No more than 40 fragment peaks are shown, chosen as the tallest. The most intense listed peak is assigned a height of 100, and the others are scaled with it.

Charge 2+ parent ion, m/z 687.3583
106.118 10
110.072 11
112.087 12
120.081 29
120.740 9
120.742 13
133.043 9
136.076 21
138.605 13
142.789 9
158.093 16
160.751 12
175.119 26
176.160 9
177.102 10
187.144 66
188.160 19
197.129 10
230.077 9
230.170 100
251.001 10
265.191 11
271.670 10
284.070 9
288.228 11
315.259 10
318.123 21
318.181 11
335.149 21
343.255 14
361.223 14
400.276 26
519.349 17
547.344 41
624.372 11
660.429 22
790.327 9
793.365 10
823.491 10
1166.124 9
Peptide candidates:
- [+229.1629]-LGFIYSEC[+57.0215]R, 99%
Modified residues: a TMT 6/10/11-plex tag on the N-terminus and carbamidomethylation on C8; Calculated monoisotopic mass: 1372.7012 Da; Mass error: +0.6 ppm; Explained intensity: 57%; Cleavages seen: 7 of 8; From protein: Cullin-2 (Cul2, Q9V9R2); Position in protein: 287-295; Species: Drosophila melanogaster; Order not shown by the fragments: S6-E7
Annotation: 112.087 [imm R-17], 120.081 [imm F], 133.043 [imm C(cam)], 136.076 [imm Y], 158.093 [y(1)-17], 175.119 [y(1)], 230.170 [cleaved tag], 315.259 [a(1)], 318.123 [y(2)-17], 318.181 [internal-GFI], 335.149 [y(2)], 343.255 [b(1)], 400.276 [b(2)], 519.349 [a(3)], 547.344 [b(3)], 660.429 [b(4)], 823.491 [b(5)]

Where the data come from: The sample originates from Drosophila melanogaster. Proteolysis: trypsin. Fragmentation mode: HCD.